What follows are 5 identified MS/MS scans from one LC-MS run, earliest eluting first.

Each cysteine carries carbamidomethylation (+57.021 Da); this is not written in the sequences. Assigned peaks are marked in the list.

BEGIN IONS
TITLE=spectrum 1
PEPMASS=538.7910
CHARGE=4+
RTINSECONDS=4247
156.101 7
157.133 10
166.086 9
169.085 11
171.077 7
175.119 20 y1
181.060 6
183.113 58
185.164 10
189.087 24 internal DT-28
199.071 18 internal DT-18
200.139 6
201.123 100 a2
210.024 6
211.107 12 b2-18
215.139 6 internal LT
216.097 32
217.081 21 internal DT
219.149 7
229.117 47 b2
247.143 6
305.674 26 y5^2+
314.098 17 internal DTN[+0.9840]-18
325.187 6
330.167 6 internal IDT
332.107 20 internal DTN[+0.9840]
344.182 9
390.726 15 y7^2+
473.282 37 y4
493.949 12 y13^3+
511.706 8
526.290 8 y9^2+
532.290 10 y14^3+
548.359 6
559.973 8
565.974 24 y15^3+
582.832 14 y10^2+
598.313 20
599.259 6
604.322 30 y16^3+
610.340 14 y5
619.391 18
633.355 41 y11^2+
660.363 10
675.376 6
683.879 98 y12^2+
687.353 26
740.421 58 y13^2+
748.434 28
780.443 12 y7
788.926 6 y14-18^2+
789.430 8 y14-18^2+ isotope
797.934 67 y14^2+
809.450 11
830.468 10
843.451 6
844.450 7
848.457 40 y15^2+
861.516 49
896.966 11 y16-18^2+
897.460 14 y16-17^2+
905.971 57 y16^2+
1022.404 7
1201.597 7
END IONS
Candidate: EVIDTN[+0.9840]LTTLRDGLHGIQR
Match probability: 99%
Backbone bonds with an ion: 13 of 18
Organism: Homo sapiens

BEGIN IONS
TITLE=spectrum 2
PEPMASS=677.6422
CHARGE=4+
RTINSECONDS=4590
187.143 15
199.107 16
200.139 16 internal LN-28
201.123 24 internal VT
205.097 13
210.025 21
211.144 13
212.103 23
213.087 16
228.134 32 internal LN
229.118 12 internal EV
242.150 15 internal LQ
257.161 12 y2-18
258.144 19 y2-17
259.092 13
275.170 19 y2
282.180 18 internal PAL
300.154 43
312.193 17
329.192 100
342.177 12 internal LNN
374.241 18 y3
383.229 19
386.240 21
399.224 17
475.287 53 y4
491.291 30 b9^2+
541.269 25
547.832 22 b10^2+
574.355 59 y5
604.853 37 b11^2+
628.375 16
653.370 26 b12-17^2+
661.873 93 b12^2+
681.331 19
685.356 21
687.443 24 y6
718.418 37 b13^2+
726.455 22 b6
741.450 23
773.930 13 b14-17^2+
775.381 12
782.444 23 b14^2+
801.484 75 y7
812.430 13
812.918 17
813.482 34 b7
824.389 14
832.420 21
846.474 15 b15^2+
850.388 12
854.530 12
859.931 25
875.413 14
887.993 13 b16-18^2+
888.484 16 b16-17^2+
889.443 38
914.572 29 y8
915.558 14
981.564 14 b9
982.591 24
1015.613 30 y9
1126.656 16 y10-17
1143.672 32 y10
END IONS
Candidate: KLKQEVSPALNNLQQTLNIVTVQK via the M+1 peak
Match probability: 90%
Backbone bonds with an ion: 16 of 23
Organism: Homo sapiens

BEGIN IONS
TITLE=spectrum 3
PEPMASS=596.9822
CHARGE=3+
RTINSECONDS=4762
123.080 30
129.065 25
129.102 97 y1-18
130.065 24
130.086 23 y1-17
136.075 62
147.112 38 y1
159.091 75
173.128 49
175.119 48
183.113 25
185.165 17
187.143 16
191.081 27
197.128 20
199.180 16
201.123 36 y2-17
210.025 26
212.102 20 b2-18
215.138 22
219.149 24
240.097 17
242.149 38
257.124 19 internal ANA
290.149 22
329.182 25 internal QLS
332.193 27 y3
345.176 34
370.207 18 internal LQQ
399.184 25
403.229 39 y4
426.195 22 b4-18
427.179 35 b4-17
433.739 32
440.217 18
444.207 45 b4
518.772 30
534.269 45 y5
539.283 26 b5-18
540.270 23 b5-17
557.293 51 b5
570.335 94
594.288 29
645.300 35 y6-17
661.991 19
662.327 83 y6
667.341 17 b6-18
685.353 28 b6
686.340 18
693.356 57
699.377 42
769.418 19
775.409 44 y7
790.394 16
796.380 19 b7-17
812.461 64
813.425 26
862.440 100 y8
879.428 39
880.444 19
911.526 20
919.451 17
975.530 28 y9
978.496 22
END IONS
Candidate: QTDVLQQLSIQMANAK via the M+1 peak
Match probability: 90%
Backbone bonds with an ion: 11 of 15
Organism: Homo sapiens

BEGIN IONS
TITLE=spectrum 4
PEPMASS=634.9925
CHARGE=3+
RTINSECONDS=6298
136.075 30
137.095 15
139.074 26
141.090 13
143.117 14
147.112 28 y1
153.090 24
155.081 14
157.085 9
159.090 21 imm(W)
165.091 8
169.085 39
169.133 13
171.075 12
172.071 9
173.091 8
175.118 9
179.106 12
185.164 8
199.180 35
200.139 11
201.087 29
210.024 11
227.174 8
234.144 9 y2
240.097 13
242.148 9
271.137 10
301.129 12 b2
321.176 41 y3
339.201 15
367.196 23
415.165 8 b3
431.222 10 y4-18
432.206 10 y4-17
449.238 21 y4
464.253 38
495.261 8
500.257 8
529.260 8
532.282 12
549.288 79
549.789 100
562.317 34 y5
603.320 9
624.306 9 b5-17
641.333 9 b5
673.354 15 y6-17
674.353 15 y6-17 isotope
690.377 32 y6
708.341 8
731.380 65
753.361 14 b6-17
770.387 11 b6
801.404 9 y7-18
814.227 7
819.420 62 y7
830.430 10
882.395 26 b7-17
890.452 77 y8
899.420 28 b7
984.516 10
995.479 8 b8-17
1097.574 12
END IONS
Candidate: WNNLLEEIAEQLQSSK via the M+1 peak
Match probability: 90%
Backbone bonds with an ion: 13 of 15
Organism: Homo sapiens

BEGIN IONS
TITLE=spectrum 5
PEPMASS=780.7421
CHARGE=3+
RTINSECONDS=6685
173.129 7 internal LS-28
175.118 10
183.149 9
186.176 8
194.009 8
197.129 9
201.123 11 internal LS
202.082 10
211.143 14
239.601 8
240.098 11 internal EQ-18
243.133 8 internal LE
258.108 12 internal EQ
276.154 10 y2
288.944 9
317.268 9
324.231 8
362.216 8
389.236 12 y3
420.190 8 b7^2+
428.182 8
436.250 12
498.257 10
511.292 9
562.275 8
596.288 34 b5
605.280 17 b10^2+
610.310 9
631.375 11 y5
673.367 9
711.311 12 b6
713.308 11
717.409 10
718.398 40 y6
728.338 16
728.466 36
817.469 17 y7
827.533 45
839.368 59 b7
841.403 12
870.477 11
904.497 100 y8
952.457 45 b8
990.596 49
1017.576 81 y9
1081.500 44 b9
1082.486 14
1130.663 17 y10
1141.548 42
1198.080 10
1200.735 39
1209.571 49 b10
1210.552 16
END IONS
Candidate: LHDMVDQLEQILSVSELLEK via the M+1 peak
Match probability: 90%
Backbone bonds with an ion: 13 of 19
Organism: Homo sapiens

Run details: Source species: Homo sapiens. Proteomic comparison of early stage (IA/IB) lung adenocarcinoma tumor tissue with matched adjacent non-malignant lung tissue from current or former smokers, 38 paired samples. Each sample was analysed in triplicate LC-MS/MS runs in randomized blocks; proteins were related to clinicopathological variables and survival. The proteins were cleaved with trypsin. Fragmentation mode: HCD.